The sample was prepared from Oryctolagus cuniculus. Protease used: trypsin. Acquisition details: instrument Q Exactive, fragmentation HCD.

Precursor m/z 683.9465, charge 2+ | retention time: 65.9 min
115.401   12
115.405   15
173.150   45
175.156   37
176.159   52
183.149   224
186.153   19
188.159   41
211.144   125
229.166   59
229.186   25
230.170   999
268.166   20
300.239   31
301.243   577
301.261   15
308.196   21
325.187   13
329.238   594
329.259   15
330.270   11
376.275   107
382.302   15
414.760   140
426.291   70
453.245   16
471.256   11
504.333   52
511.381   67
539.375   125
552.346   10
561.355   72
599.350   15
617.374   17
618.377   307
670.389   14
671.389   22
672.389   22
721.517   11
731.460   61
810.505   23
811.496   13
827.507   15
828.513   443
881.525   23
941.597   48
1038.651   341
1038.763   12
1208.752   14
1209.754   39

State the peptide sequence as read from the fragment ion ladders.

The 2+ precursor ion, m/z 683.9465, has neutral mass 1365.878 Da.

y-ion ladder, read starting at the C-terminus, from H2O plus a proton (19.018):
y1 376.275: +357.257 = K(+229.16)
y2 504.333: +128.058 = Q
y3 561.355: +57.022 = G
y4 618.377: +57.022 = G
y5 731.460: +113.083 = L/I
y6 828.513: +97.053 = P
y7 941.597: +113.084 = L/I
y8 1038.651: +97.054 = P
Remaining mass between the last y ion and MH+: 328.23 = V with the terminal +229.16

Here is the b series, read from the N-terminus and starting from a proton (1.007):
b1 329.238: +328.231 = V with the terminal +229.16
b2 426.291: +97.053 = P
b3 539.375: +113.084 = L/I

matched_peptide = (tmt)-VPLPIGGQK(tmt); calculated_mass = 1365.875 Da. Note that the steps do not separate L from I.

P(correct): 99%
Peak annotations:
230.170 whole tag
329.238 b(1)
301.243 a(1)
828.513 y(6)
1038.651 y(8)
618.377 y(4)
183.149 internal PL-CO
414.760 y(6)^2
211.144 internal PL
539.375 b(3)
376.275 y(1)
561.355 y(3)
426.291 b(2)
511.381 a(3)
731.460 y(5)
504.333 y(2)
941.597 y(7)
308.196 internal PLP
268.166 internal PIG
453.245 internal PIGGQ
325.187 internal PIGG